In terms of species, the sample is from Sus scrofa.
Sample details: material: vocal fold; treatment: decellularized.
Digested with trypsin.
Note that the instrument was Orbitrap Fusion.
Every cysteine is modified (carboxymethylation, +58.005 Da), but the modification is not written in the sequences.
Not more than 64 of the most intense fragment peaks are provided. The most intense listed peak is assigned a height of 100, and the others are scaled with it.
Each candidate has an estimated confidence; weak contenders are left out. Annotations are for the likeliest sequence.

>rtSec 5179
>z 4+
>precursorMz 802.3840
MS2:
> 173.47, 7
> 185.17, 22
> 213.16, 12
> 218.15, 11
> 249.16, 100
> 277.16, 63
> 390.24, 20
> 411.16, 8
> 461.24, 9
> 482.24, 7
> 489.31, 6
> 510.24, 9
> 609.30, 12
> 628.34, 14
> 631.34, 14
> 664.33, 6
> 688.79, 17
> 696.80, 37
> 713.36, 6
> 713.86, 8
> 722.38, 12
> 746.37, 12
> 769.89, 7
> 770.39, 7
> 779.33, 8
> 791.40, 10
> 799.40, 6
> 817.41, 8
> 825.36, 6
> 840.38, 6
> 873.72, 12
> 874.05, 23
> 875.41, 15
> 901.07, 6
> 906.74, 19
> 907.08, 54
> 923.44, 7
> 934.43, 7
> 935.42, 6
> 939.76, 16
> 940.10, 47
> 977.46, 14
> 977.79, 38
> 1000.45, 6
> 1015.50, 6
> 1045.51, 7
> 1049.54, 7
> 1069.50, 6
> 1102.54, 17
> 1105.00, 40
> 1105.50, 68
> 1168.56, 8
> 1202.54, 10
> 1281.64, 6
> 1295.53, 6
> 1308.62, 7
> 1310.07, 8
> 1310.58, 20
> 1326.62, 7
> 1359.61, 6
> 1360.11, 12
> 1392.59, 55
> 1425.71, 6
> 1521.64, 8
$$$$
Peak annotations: nothing assigned
Likeliest peptide: unidentified